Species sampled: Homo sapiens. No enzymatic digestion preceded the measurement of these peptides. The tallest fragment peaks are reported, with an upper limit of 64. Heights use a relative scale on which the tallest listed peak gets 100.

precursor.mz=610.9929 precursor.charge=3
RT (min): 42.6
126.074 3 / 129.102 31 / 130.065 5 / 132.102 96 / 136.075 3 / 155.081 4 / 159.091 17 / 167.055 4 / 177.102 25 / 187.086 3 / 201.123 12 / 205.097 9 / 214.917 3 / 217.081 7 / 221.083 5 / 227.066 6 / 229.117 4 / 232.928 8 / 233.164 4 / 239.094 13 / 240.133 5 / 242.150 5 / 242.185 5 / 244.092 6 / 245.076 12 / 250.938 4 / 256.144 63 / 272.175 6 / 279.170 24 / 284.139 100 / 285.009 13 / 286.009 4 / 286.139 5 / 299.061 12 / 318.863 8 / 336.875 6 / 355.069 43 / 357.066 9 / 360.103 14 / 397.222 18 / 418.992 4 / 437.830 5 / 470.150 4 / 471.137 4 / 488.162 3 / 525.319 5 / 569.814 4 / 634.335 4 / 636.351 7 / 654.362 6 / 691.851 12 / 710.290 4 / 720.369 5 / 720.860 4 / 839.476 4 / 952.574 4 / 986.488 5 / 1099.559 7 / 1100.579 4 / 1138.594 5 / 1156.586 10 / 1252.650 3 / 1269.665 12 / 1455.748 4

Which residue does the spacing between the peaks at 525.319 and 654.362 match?
The step is 129.043; glutamate (E) has residue mass 129.043 and matches it.

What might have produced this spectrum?
PWLKEKLQDEDLGFL, 99%

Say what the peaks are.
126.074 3 ? / 129.102 31 ? / 130.065 5 ? / 132.102 96 y1 / 136.075 3 ? / 155.081 4 ? / 159.091 17 Imm-W / 167.055 4 ? / 177.102 25 internal GF-CO / 187.086 3 ? / 201.123 12 internal DL-CO / 205.097 9 internal GF / 214.917 3 ? / 217.081 7 internal DE-CO / 221.083 5 ? / 227.066 6 internal DE-H2O / 229.117 4 internal DL / 232.928 8 ? / 233.164 4 ? / 239.094 13 ? / 240.133 5 ? / 242.150 5 internal LQ / 242.185 5 internal LK / 244.092 6 internal QD / 245.076 12 internal DE / 250.938 4 ? / 256.144 63 a2 / 272.175 6 ? / 279.170 24 y2 / 284.139 100 b2 / 285.009 13 ? / 286.009 4 ? / 286.139 5 internal DLG / 299.061 12 ? / 318.863 8 ? / 336.875 6 ? / 355.069 43 ? / 357.066 9 ? / 360.103 14 internal DED / 397.222 18 b3 / 418.992 4 ? / 437.830 5 ? / 470.150 4 ? / 471.137 4 ? / 488.162 3 internal QDED / 525.319 5 b4 / 569.814 4 b9++ / 634.335 4 b10++ / 636.351 7 b5-H2O / 654.362 6 b5 / 691.851 12 b11++ / 710.290 4 ? / 720.369 5 ? / 720.860 4 ? / 839.476 4 ? / 952.574 4 ? / 986.488 5 ? / 1099.559 7 ? / 1100.579 4 ? / 1138.594 5 ? / 1156.586 10 ? / 1252.650 3 ? / 1269.665 12 ? / 1455.748 4 ?